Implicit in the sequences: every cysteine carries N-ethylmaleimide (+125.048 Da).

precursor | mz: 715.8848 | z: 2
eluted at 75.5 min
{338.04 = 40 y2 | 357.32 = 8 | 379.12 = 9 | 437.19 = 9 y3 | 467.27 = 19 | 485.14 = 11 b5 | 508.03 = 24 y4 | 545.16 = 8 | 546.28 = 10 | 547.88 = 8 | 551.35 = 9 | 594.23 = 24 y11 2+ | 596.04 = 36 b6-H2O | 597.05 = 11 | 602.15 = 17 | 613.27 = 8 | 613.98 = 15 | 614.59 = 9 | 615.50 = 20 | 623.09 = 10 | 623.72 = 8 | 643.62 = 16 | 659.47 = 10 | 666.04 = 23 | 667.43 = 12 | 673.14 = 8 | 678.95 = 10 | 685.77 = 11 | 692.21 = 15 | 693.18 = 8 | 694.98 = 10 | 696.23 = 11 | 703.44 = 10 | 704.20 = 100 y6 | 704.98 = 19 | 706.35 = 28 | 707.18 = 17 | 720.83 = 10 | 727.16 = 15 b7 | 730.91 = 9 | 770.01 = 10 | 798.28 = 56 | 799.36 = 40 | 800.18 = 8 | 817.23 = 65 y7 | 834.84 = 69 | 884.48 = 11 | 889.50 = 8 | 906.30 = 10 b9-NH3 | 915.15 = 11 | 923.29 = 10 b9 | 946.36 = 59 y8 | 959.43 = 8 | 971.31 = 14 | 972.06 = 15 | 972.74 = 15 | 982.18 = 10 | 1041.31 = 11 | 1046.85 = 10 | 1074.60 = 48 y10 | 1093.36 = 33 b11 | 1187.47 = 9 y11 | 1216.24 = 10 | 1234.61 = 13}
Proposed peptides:
1. ENLGAELPVAVYR 99%
Modified residues: none
Elemental formula: C64H103N17O20
Calculated mass: 1429.7565 Da
Precursor mass error: -1.0 ppm
Cleavages seen: 8 of 12
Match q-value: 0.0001
Neutral mass: 1429.755 Da
Order not fixed by the main ion series: E1-N2, G4-A5, P8-V9, Y12-R13

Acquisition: enzyme=trypsin. The fragmentation method was CID, and the measurements were made on Orbitrap Fusion Lumos. Fragments were measured at unit resolution, so match them within 0.5 m/z.